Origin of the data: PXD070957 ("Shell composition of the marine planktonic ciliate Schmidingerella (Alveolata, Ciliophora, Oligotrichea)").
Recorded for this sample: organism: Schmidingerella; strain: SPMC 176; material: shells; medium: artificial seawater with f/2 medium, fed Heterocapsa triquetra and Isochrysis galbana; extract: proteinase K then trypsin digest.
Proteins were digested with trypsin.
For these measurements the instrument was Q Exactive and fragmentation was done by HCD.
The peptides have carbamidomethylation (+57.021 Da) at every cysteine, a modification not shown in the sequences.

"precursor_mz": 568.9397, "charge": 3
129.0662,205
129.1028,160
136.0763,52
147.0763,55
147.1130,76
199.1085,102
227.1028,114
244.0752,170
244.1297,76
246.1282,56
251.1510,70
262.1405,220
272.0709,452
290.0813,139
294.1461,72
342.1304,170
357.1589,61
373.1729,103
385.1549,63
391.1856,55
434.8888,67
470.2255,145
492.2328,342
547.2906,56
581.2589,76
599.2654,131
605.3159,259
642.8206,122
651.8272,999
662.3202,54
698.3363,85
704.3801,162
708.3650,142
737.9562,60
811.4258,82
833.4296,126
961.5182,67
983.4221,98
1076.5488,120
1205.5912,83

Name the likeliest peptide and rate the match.
- ECLPEDKEVLTEDK (99%)

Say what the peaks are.
129.10 (y1-H2O); 147.11 (y1); 199.11 (internal PE-CO); 227.10 (internal PE); 244.13 (y2-H2O); 262.14 (y2); 272.07 (b2-H2O); 290.08 (b2); 342.13 (internal PED); 373.17 (y3-H2O); 385.15 (b3-H2O); 391.19 (y3); 434.89 (y11+++); 470.23 (internal PEDK); 492.23 (y4); 599.27 (internal PEDKE); 605.32 (y5); 642.82 (y11-H2O++); 651.83 (y11++); 698.34 (internal PEDKEV); 704.38 (y6); 708.37 (y12++); 833.43 (y7); 961.52 (y8); 983.42 (b8-H2O); 1076.55 (y9); 1205.59 (y10)